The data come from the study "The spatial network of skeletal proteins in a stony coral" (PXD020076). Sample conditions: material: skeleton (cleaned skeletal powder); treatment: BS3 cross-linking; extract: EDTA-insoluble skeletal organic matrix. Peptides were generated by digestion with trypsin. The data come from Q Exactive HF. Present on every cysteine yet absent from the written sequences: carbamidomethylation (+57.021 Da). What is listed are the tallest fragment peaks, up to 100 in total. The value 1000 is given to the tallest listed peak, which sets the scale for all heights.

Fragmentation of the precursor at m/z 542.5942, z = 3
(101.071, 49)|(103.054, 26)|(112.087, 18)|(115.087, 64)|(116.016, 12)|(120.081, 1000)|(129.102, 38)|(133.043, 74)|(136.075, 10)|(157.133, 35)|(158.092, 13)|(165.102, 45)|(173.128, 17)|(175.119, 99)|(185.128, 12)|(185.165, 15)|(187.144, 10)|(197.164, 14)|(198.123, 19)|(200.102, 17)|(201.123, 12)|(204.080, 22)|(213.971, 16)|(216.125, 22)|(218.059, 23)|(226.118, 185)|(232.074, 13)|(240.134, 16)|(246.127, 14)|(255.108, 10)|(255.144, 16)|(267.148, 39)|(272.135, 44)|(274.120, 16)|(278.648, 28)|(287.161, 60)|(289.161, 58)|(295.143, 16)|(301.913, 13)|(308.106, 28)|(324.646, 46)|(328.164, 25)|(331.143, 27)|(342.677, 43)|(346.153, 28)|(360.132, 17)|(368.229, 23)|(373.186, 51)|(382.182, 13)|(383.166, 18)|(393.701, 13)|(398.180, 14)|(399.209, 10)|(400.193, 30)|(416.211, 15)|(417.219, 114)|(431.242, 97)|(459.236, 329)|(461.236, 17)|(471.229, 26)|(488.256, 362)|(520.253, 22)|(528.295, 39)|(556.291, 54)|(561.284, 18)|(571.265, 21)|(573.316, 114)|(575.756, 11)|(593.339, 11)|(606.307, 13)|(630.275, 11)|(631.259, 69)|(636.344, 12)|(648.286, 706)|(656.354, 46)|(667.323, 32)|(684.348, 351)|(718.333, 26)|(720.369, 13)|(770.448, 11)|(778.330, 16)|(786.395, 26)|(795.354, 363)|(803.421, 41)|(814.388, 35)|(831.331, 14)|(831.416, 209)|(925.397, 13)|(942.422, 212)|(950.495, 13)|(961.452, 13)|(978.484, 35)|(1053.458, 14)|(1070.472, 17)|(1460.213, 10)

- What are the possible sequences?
  KGCIPQFFCAQNR
Posterior probability: 0.99
Next best: none

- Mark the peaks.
  101.07 = Imm-Q, 112.09 = Imm-R-17, 120.08 = Imm-F, 133.04 = Imm-C(cam), 158.09 = y1-17, 175.12 = y1, 198.12 = internal-PQ-28, 200.10 = internal-AQ, 204.08 = internal-CA-28, 218.06 = internal-GC, 226.12 = internal-PQ, 232.07 = internal-CA, 246.13 = internal-CI-28, 267.15 = internal-FF-28, 272.14 = y2-17, 274.12 = internal-CI, 278.65 = b5^2+, 289.16 = y2, 295.14 = internal-FF, 308.11 = internal-FC, 324.65 = y5^2+, 331.14 = internal-GCI, 342.68 = b6^2+, 346.15 = b3, 360.13 = internal-CAQ, 373.19 = internal-PQF, 398.18 = y6^2+, 399.21 = y3-18, 400.19 = y3-17, 416.21 = b7^2+, 417.22 = y3, 431.24 = a4, 459.24 = b4, 471.23 = y4-17, 488.26 = y4, 520.25 = internal-PQFF, 528.30 = a5, 556.29 = b5, 575.76 = y9-17^2+, 631.26 = y5-17, 648.29 = y5, 656.35 = a6, 667.32 = b6-17, 684.35 = b6, 778.33 = y6-17, 795.35 = y6, 803.42 = a7, 814.39 = b7-17, 831.42 = b7, 925.40 = y7-17, 942.42 = y7, 961.45 = b8-17, 978.48 = b8, 1053.46 = y8-17, 1070.47 = y8

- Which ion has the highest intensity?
  Identity of m/z 120.081: Imm-F - the immonium ion of phenylalanine.